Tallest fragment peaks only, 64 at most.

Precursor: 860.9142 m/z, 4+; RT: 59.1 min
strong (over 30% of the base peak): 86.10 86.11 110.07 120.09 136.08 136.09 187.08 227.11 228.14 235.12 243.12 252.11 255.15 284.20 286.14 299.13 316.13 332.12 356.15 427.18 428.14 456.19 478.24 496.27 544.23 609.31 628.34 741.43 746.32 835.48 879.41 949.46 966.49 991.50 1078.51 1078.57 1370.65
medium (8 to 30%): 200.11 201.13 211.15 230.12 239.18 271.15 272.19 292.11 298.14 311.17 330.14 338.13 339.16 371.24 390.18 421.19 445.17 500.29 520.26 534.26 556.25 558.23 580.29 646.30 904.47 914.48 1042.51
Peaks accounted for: y6 at 741.43; y11 at 1370.65; y2-NH3 at 255.15; y9 at 1078.57; y8 at 991.50; y5 at 628.34; y8++ at 496.27; b9 at 1042.51; b2 at 200.11; y7 at 904.47; y3 at 371.24; y4 at 500.29
Likeliest peptide: AQIGEWEEVVIAPEEAYGVYESSYLQEVPR
Conf.: 0.90
Molecular formula: C156H230N36O52 | Theoretical neutral mass: 3439.6460 Da | Explained intensity: 20% | Bonds covered: 10 of 29 | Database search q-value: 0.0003 | Taxon: Helicobacter pylori | Neutral mass: 3439.628 Da

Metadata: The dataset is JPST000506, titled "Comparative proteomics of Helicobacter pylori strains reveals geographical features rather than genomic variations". Recorded for this sample: organism: Helicobacter pylori. Proteins were subjected to digestion with trypsin.